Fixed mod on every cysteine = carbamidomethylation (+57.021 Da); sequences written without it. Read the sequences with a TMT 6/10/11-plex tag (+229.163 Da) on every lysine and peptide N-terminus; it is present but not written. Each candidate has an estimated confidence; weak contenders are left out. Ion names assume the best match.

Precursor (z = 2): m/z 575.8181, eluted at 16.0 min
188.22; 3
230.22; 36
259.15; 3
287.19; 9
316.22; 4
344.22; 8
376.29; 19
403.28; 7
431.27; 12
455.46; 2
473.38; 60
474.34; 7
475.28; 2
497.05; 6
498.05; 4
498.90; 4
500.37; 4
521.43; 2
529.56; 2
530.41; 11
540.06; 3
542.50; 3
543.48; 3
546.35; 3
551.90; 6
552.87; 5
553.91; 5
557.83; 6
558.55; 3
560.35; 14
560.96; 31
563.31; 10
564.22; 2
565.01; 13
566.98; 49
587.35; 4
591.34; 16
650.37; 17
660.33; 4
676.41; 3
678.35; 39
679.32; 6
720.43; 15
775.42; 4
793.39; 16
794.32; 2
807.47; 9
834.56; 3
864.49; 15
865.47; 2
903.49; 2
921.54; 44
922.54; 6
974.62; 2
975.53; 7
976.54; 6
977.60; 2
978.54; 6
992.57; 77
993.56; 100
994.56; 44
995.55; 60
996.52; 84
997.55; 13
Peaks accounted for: 376.29 y1 +K, 473.38 y2 +P, 560.35 y3 +S, 720.43 y4 +C, 807.47 y5 +S, 864.49 y6 +G, 287.19 b1 +G, 344.22 b2 +G, 431.27 b3 +S, 591.34 b4 +C, 678.35 b5 +S, 775.42 b6 +P, 660.33 b5-H2O, 259.15 a1, 316.22 a2, 403.28 a3, 563.31 a4, 650.37 a5, 566.98 precursor-H2O 2+, 474.34 y2 M+1, 679.32 b5 M+1, 865.47 y6 M+1
Best match: GGSCSPK
Assignment confidence: near certain, 99%
Alternatives: n/a
Formula: C42[13C]8H85N11[15N]2O15S
Calculated mass: 1149.6218 Da
Explained intensity: 34%
Backbone bonds with an ion: 6 of 6
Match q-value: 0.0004
Order not fixed by the main ion series: none

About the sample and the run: The sample originates from Mus musculus. Protease used: trypsin. Spectra from Orbitrap Fusion Lumos, fragmentation method CID. Fragment masses are of low resolution, good to about 0.5 m/z.